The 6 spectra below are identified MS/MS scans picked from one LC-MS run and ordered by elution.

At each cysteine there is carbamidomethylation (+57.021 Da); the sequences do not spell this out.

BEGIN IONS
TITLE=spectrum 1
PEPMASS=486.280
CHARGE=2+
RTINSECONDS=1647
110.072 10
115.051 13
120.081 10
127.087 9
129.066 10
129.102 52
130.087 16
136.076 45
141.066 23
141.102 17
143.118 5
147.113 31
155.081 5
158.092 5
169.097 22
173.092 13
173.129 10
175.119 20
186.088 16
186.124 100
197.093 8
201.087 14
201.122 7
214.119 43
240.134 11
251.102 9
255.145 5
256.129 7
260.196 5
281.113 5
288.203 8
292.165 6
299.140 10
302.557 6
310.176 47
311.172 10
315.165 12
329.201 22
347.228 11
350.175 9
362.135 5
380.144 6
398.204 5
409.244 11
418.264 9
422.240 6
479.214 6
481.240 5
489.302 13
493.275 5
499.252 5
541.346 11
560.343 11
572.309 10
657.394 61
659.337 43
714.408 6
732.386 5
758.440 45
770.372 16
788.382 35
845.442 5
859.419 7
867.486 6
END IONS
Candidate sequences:
#1 NVTPAAASLK - 99%
Monoisotopic mass: 970.5447 Da; Explained intensity: 46%; Source protein: D-3-phosphoglycerate dehydrogenase (GEV33_004922, A0A8J6LD10)
Identified fragments: y1-H2O = 129.102, y1-NH3 = 130.087, y1 = 147.113, a2 = 186.124, b2-NH3 = 197.093, b2 = 214.119, internal PAA = 240.134, y2 = 260.196, internal PAAA = 311.172, b3 = 315.165, y7²⁺ = 329.201, y3 = 347.228, internal PAAAS = 398.204, y4 = 418.264, y5 = 489.302, y6 = 560.343, y7 = 657.394, y8 = 758.440

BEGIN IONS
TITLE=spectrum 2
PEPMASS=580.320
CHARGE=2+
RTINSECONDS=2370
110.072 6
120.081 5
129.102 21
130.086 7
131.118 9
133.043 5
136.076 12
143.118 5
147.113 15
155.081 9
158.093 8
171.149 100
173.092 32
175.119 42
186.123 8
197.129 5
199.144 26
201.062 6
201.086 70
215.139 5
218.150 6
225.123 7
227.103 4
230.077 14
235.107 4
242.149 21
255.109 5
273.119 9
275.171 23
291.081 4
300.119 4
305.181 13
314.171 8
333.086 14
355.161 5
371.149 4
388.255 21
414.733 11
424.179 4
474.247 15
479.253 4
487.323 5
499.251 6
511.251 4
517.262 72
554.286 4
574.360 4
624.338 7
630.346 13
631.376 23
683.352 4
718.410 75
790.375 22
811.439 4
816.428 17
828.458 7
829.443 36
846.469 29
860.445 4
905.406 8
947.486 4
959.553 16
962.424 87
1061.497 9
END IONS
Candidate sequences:
#1 AEIQSGSVLGAK - 99%
Monoisotopic mass: 1158.6245 Da; Explained intensity: 42%; Source protein: Adenylate kinase (Ak2, A0A8J6HLA2)
Identified fragments: y1-H2O = 129.102, y1-NH3 = 130.086, y1 = 147.113, a2 = 173.092, b2 = 201.086, y2 = 218.150, internal LGA = 242.149, internal QSG-H2O = 255.109, internal QSG = 273.119, y3 = 275.171, b3 = 314.171, y4 = 388.255, y9-H2O²⁺ = 414.733, y5 = 487.323, b5-H2O = 511.251, y6 = 574.360, y7 = 631.376, y8 = 718.410, y9-H2O = 828.458, y9-NH3 = 829.443, y9 = 846.469, y10 = 959.553

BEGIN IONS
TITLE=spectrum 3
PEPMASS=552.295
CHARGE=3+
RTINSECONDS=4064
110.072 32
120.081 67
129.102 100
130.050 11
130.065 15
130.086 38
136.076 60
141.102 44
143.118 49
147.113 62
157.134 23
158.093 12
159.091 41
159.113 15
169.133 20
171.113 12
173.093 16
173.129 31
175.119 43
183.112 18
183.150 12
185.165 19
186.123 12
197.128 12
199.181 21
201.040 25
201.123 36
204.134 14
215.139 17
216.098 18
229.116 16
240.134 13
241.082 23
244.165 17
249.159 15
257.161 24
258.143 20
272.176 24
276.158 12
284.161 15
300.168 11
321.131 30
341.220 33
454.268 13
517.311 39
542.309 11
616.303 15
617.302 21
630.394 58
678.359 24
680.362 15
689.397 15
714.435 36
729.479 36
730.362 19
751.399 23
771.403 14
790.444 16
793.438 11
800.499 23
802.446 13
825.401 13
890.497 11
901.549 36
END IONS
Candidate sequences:
#1 LWNTFHRPDLVEK - 90%
Monoisotopic mass: 1653.8627 Da; Explained intensity: 28%; Source protein: NADP-dependent oxidoreductase domain-containing protein (GEV33_014433, A0A8J6L751)
Identified fragments: immonium H = 110.072, immonium F = 120.081, y1-H2O = 129.102, y1-NH3 = 130.086, y1 = 147.113, immonium W = 159.091, y2-H2O = 258.143, a2 = 272.176, y2 = 276.158, b2 = 300.168, y11²⁺ = 678.359, y12²⁺ = 771.403

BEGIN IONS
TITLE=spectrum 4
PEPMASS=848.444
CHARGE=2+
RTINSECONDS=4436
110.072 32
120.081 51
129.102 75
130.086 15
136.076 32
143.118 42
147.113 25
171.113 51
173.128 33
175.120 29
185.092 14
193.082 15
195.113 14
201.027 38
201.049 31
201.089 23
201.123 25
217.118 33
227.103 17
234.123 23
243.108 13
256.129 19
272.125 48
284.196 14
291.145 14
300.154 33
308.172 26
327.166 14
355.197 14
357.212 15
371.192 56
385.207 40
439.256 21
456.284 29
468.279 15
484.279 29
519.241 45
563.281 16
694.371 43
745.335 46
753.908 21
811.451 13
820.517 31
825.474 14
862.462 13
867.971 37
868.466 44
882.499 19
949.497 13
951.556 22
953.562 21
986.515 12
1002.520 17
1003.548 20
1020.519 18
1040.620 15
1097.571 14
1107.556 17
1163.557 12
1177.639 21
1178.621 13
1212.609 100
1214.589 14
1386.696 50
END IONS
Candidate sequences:
#1 VAEALPEKLPEPASASS - 99%
Monoisotopic mass: 1694.8727 Da; Explained intensity: 38%; Source protein: Uncharacterized protein (GEV33_009309, A0A8J6HF14)
Identified fragments: a2 = 143.118, b2 = 171.113, y2 = 193.082, internal PAS = 256.129, internal AEA = 272.125, b3 = 300.154, internal PASA = 327.166, internal PEK = 355.197, b4 = 371.192, internal AEAL = 385.207, a5 = 456.284, internal LPEK = 468.279, b5 = 484.279, y6 = 519.241, y8 = 745.335, b9 = 951.556, y10 = 986.515, b11 = 1177.639, y12 = 1212.609

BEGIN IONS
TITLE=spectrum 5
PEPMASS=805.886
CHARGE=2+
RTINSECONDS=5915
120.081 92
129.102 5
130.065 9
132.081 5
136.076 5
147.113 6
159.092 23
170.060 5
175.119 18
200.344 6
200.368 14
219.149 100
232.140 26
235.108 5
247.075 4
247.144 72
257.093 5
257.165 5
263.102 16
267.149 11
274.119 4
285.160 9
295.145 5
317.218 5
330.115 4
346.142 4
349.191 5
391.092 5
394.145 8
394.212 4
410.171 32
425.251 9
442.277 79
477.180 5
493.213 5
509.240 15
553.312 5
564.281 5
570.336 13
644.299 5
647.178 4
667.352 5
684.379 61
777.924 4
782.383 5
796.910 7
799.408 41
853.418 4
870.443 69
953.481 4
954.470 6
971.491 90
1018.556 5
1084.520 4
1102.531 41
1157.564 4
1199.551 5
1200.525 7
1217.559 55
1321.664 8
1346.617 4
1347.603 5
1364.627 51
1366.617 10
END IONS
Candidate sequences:
#1 VFFDMTADNQPLGR - 99%
Monoisotopic mass: 1609.7559 Da; Explained intensity: 84%; Source protein: peptidylprolyl isomerase (GEV33_011488, A0A8J6HAP7)
Identified fragments: immonium F = 120.081, y1 = 175.119, a2 = 219.149, y2 = 232.140, internal FD-CO = 235.108, internal DM = 247.075, b2 = 247.144, internal FD = 263.102, internal FF-CO = 267.149, internal FF = 295.145, internal FDM = 394.145, b3 = 394.212, internal FFD = 410.171, y4-NH3 = 425.251, y4 = 442.277, b4 = 509.240, y5-NH3 = 553.312, y5 = 570.336, y6-NH3 = 667.352, y6 = 684.379, y7-NH3 = 782.383, y7 = 799.408, y8-NH3 = 853.418, y8 = 870.443, y9-H2O = 953.481, y9-NH3 = 954.470, y9 = 971.491, y10-H2O = 1084.520, y10 = 1102.531, y11-H2O = 1199.551, y11-NH3 = 1200.525, y11 = 1217.559, y12-H2O = 1346.617, y12-NH3 = 1347.603, y12 = 1364.627

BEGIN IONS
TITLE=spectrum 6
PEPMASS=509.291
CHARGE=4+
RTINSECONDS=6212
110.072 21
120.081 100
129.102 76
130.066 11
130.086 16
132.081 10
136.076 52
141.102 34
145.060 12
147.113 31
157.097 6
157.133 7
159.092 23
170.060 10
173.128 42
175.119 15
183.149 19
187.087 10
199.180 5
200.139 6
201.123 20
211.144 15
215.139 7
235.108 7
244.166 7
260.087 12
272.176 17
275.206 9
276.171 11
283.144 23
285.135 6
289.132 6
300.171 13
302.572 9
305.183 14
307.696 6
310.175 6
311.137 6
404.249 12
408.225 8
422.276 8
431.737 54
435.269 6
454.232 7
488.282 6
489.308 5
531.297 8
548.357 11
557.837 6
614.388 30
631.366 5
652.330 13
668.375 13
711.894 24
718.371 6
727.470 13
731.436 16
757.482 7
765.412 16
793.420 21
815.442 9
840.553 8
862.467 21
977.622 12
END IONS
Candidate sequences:
#1 LSGDSLTVFHHILPLVGTK - 99%
Monoisotopic mass: 2033.1310 Da; Explained intensity: 43%
Identified fragments: immonium H = 110.072, immonium F = 120.081, y1-H2O = 129.102, y1-NH3 = 130.086, y1 = 147.113, a2 = 173.128, b2 = 201.123, internal SGD = 260.087, y3 = 305.183, y6²⁺ = 307.696, y4 = 404.249, y9²⁺ = 489.308, y10²⁺ = 557.837, y6 = 614.388, y11²⁺ = 631.366, y7 = 727.470, y13²⁺ = 731.436, y8 = 840.553, y9 = 977.622

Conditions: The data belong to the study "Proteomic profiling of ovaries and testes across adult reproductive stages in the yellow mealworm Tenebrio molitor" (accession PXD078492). The specimen is from Tenebrio molitor. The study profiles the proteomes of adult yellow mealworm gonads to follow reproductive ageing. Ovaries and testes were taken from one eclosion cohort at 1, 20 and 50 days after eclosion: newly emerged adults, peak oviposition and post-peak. Conditions of this sample: material: ovary; time: 1 days post-eclosion. Enzyme used for proteolysis: trypsin. The fragmentation method was HCD, and the measurements were made on Q Exactive HF.